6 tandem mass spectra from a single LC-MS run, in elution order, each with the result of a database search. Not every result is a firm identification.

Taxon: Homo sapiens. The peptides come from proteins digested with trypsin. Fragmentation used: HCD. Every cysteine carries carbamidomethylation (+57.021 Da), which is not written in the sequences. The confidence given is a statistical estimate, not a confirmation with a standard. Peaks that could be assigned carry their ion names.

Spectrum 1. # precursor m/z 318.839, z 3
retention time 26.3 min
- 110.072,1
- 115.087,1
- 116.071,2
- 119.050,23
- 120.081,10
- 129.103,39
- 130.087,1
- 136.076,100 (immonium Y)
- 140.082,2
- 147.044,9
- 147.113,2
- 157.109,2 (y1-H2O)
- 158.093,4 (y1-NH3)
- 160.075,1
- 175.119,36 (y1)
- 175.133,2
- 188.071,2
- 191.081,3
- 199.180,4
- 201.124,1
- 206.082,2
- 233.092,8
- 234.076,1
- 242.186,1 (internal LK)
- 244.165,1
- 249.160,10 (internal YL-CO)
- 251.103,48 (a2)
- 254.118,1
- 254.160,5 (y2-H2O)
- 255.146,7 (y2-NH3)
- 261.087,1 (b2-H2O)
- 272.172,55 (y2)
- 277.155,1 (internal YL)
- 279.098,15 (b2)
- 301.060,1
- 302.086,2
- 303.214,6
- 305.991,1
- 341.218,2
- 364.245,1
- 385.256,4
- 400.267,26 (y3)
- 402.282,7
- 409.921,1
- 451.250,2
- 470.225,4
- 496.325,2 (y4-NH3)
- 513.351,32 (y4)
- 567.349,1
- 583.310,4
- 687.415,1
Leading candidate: YN(+0.98)YLKPR
Reliability: 99%
Intensity explained: 69%

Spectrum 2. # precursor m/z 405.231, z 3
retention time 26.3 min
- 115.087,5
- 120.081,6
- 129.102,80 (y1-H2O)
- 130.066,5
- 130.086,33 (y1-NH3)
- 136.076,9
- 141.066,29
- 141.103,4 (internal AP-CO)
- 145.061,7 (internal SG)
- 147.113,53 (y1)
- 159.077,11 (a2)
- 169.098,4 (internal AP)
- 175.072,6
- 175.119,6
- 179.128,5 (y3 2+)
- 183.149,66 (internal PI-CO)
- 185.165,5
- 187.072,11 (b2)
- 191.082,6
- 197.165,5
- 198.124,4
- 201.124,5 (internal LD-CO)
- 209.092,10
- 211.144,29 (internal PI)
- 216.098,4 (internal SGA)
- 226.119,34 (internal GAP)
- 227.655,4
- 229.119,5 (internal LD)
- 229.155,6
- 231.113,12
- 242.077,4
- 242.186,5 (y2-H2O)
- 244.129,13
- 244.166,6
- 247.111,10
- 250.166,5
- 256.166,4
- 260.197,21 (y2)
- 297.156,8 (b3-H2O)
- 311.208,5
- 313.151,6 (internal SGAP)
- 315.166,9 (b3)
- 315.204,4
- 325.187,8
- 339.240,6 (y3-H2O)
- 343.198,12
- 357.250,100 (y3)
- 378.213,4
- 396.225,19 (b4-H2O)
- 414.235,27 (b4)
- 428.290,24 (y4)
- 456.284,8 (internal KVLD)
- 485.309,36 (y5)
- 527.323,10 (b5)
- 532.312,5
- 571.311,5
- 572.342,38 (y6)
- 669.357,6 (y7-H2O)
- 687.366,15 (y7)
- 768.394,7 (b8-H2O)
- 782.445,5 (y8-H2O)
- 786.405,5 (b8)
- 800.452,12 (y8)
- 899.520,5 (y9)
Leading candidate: GQ(+0.98)KVLDSGAPIK
Reliability: 99%
Intensity explained: 78%

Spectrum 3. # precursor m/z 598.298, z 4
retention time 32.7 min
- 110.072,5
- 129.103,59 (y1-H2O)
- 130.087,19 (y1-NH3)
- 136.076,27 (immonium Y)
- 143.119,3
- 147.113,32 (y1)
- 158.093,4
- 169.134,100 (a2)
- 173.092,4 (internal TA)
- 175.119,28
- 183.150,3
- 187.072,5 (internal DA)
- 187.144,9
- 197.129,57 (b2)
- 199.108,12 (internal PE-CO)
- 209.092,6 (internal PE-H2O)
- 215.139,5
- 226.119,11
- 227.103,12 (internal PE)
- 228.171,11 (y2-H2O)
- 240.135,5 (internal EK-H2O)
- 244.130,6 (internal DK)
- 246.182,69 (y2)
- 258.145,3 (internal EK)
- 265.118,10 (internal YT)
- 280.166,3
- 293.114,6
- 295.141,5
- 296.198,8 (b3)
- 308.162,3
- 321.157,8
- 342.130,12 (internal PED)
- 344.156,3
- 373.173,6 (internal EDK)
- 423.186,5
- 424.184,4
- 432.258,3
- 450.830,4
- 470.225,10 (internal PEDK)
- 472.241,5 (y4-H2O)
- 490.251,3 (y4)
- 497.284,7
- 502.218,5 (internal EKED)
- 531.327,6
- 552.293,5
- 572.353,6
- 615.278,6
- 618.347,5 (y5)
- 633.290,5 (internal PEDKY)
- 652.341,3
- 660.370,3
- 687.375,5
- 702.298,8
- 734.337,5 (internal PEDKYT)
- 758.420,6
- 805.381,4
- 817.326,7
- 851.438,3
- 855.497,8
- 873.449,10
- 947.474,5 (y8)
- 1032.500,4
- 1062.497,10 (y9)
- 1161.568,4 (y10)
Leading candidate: VPVPEDKYTAQVDAEEKEDVK at M+1
Reliability: 60%
Other possibilities: VPVPEDKYTAQ(+0.98)VDAEEKEDVK, probability 30%
The extra dalton could be deamidation or an isotope peak.

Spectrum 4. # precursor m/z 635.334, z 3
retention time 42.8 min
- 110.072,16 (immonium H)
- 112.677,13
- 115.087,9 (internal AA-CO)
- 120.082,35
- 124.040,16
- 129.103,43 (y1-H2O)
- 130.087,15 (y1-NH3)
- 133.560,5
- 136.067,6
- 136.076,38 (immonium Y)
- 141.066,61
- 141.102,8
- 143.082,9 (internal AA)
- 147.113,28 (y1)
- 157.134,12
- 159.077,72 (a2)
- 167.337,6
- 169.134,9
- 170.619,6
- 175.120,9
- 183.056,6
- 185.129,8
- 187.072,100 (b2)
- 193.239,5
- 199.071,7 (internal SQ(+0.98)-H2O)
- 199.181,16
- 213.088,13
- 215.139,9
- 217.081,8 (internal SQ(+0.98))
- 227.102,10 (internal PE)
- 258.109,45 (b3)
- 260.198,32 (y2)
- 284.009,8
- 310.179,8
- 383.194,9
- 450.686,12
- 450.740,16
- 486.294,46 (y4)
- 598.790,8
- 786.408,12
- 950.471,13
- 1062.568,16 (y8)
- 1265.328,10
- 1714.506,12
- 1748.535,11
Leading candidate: GEAAASQ(+0.98)LILYHYPELK
Reliability: 50%
Other possibilities: GEAAASQLILYHYPELK at M+1, probability 40%
The extra dalton could be deamidation or an isotope peak.

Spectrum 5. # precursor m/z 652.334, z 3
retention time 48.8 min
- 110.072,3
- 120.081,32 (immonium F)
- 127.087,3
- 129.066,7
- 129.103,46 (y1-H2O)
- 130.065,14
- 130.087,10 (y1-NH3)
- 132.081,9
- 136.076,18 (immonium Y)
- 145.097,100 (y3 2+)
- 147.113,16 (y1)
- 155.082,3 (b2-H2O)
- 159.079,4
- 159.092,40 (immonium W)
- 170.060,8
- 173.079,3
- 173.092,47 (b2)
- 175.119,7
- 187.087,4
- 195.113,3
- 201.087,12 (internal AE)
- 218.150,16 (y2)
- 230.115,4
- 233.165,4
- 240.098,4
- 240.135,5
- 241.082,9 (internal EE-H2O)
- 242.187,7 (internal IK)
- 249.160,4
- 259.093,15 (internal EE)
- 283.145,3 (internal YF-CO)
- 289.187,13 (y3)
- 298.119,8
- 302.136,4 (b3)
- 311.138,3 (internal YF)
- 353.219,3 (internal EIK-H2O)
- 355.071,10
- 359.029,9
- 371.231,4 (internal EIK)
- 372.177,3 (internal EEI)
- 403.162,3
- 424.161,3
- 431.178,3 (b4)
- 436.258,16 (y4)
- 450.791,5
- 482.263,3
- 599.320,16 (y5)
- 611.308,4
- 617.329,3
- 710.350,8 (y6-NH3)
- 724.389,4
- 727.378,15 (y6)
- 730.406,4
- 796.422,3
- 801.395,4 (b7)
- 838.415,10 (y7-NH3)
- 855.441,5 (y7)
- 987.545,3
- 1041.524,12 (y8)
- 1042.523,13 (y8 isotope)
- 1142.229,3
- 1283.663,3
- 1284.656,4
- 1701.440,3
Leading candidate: TAEEIKQ(+0.98)IWQQYFAAK
Reliability: 99%
Intensity explained: 76%

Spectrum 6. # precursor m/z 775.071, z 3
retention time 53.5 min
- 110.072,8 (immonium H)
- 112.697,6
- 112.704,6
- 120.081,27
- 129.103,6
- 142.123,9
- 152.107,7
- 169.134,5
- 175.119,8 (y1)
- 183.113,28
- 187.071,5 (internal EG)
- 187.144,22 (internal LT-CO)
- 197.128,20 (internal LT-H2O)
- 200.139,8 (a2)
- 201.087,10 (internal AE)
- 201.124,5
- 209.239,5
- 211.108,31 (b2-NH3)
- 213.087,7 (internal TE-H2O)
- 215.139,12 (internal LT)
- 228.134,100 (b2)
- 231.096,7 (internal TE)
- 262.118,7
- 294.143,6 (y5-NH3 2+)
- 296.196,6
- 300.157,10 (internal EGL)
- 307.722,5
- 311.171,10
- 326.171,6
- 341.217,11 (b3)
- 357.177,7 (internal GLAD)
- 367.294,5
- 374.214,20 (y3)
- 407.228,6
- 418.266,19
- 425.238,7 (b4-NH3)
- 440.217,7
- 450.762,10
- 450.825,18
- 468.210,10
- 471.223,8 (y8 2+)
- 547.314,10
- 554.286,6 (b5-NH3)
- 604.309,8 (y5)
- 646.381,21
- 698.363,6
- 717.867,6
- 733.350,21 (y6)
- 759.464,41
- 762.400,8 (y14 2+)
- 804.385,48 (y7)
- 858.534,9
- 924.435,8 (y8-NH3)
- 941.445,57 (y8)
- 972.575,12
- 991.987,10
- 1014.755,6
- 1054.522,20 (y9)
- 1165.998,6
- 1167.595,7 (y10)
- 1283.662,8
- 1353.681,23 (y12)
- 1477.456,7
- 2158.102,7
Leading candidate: LNLTEVEGLADLIHAETEAQR at M+1
Reliability: 90%
Intensity explained: 59%